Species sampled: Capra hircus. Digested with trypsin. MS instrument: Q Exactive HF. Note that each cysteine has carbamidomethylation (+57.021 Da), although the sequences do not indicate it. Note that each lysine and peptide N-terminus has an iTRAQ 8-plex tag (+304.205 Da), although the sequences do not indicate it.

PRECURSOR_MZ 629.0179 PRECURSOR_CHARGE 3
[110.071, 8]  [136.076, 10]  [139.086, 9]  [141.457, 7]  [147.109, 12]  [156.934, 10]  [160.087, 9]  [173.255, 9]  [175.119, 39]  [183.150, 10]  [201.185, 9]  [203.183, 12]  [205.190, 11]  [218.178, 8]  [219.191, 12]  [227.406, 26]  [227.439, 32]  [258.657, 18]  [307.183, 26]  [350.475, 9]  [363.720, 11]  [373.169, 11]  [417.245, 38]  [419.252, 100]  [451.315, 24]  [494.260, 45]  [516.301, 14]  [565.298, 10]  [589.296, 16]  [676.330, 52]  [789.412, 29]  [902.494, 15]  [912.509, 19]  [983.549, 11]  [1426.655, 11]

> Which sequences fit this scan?
NPPLADALLSGDLER [99%]

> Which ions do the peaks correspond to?
y1 at 175.12 | int(LSGD) at 373.17 | y3 at 417.25 | b1 at 419.25 | int(PPLAD) at 494.26 | b2 at 516.30 | int(PPLADA) at 565.30 | y5 at 589.30 | y6 at 676.33 | y7 at 789.41 | y8 at 902.49 | b6 at 912.51 | b7 at 983.55

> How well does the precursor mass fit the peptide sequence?
m/z calculated: 629.0159. Resulting error: +3.1 ppm.

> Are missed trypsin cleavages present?
No missed sites.

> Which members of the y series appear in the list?
y1, y3, y5, y6, y7 and y8.

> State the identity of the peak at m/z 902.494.
Peak m/z 902.494 -> y8: the last 8 residues (LLSGDLER), charge 1+.